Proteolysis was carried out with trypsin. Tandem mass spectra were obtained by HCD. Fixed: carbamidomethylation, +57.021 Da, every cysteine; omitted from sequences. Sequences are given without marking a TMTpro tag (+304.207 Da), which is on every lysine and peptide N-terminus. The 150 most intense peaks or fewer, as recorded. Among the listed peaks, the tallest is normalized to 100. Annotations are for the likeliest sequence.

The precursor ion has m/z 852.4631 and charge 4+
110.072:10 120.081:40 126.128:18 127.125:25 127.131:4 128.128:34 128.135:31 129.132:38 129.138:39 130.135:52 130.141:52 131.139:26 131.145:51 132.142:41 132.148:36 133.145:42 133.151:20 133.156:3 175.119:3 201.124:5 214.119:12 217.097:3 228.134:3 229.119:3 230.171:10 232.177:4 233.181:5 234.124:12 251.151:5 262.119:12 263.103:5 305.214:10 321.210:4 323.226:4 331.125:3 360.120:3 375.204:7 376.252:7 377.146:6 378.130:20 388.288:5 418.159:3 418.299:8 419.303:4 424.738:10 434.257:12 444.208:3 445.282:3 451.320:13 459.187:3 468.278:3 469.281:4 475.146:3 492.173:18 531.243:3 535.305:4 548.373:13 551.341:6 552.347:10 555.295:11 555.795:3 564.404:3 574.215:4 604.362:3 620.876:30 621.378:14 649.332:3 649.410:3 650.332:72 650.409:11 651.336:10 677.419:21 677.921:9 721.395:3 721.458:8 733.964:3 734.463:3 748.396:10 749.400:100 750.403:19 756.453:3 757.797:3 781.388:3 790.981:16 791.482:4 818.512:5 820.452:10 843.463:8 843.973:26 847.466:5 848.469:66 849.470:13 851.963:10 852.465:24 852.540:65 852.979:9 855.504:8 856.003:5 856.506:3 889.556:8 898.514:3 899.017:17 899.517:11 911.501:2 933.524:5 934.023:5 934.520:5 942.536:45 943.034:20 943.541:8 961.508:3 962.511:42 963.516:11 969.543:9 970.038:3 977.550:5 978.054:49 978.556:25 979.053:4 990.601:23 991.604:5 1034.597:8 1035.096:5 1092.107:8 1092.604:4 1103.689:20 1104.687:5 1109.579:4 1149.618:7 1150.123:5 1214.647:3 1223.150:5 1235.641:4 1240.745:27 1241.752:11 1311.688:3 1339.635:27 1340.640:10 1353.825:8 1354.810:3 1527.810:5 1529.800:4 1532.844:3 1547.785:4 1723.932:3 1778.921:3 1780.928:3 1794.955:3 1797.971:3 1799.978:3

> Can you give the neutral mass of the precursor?
From (m/z − 1.00728) × 4 we get 3405.823 Da.

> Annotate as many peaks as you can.
110.072 Imm-H; 120.081 Imm-F; 126.128 tag reporter; 127.125 tag reporter; 127.131 tag reporter; 128.128 tag reporter; 128.135 tag reporter; 129.132 tag reporter; 129.138 tag reporter; 130.135 tag reporter; 130.141 tag reporter; 131.139 tag reporter; 131.145 tag reporter; 132.142 tag reporter; 132.148 tag reporter; 133.145 tag reporter; 133.151 tag reporter; 133.156 tag reporter; 201.124 internal DI-CO; 214.119 internal VN; 228.134 internal NL; 229.119 internal DI; 234.124 internal NF-CO; 251.151 internal LH; 262.119 internal NF; 263.103 internal FD; 305.214 tag ion; 331.125 internal SEN; 377.146 internal NFD; 378.130 internal FDD; 418.159 internal SSEN; 434.257 b1; 444.208 internal SENL; 445.282 y5++; 451.320 y1; 492.173 internal NFDD; 535.305 b2; 548.373 y2; 552.347 y7++; 620.876 y8++; 621.378 y8++ isotope; 650.332 b3; 651.336 b3 isotope; 677.419 y9++; 677.921 y9++ isotope; 733.964 y10++; 734.463 y10++ isotope; 749.400 b4; 750.403 b4 isotope; 790.981 y11++; 791.482 y11++ isotope; 818.512 y4; 848.469 b5; 849.470 b5 isotope; 855.504 y12++; 856.003 y12++ isotope; 856.506 y12++ 2nd isotope; 889.556 y5; 899.017 y13++; 899.517 y13++ isotope; 933.524 y14-H2O++; 934.023 y14-H2O++ isotope; 934.520 a6; 942.536 y14++; 943.034 y14++ isotope; 943.541 y14++ 2nd isotope; 962.511 b6; 963.516 b6 isotope; 969.543 y15-NH3++; 970.038 y15-NH3++ isotope; 978.054 y15++; 978.556 y15++ isotope; 979.053 y15++ 2nd isotope; 990.601 y6; 991.604 y6 isotope; 1034.597 y16++; 1035.096 y16++ isotope; 1092.107 y17++; 1092.604 y17++ isotope; 1103.689 y7; 1104.687 y7 isotope; 1109.579 b7; 1149.618 y18++; 1150.123 y18++ isotope; 1214.647 y19-NH3++; 1223.150 y19++; 1240.745 y8; 1241.752 y8 isotope; 1339.635 b9; 1340.640 b9 isotope; 1353.825 y9

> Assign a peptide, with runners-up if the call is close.
ETDVVNFDDIASSENLLHLTANRPK
Posterior probability: 99%